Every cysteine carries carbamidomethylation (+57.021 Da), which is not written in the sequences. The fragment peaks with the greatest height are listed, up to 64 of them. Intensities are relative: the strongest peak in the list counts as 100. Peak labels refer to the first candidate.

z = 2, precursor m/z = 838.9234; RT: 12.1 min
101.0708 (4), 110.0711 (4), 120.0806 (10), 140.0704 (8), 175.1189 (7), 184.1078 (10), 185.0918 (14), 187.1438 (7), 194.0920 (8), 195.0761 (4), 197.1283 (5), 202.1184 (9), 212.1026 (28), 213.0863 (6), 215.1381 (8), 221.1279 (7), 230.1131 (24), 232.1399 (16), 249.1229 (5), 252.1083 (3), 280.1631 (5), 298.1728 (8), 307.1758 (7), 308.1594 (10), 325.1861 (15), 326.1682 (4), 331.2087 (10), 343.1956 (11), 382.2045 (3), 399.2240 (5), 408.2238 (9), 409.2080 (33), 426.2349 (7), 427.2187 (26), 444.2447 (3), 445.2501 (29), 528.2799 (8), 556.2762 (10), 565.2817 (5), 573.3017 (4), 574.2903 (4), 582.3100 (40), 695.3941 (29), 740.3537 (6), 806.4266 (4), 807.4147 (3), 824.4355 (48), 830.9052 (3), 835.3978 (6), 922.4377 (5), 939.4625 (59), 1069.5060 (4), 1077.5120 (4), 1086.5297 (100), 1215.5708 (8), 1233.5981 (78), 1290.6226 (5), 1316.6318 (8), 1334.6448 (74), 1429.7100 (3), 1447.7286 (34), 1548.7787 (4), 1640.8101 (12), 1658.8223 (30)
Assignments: 175.1189 -> y1, 232.1399 -> y2, 331.2087 -> y3, 445.2501 -> y4, 582.3100 -> y5, 695.3941 -> y6, 824.4355 -> y7, 939.4625 -> y8, 1086.5297 -> y9, 1233.5981 -> y10, 1334.6448 -> y11, 1447.7286 -> y12, 1548.7787 -> y13, 230.1131 -> b2, 343.1956 -> b3, 444.2447 -> b4, 565.2817 -> y5-NH3, 806.4266 -> y7-H2O, 807.4147 -> y7-NH3, 922.4377 -> y8-NH3, 1069.5060 -> y9-NH3, 1316.6318 -> y11-H2O, 1429.7100 -> y12-H2O, 212.1026 -> b2-H2O, 213.0863 -> b2-NH3, 325.1861 -> b3-H2O, 326.1682 -> b3-NH3, 426.2349 -> b4-H2O, 427.2187 -> b4-NH3, 573.3017 -> b5-H2O, 574.2903 -> b5-NH3, 835.3978 -> b7-H2O, 1215.5708 -> b10-NH3, 101.0708 -> a1, 202.1184 -> a2, 187.1438 -> int TL-CO, 197.1283 -> int TL-H2O, 215.1381 -> int TL, 221.1279 -> int TF-CO, 249.1229 -> int TF, 252.1083 -> int HN, 110.0711 -> immonium H, 120.0806 -> immonium F
Call: QTLTFFDELHNVGR
Estimated confidence: 99%
Other candidates: none
Elemental formula: C75H113N21O23 | Theoretical neutral mass: 1675.8318 Da | Precursor error: +0.3 ppm | Measured neutral mass: 1675.832 Da | Residues the ladder does not order: none

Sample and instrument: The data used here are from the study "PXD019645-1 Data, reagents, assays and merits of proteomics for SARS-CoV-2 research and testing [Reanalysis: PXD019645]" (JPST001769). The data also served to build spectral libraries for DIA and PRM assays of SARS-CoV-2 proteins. Protein cleavage by trypsin. Which instrument? Orbitrap Fusion Lumos.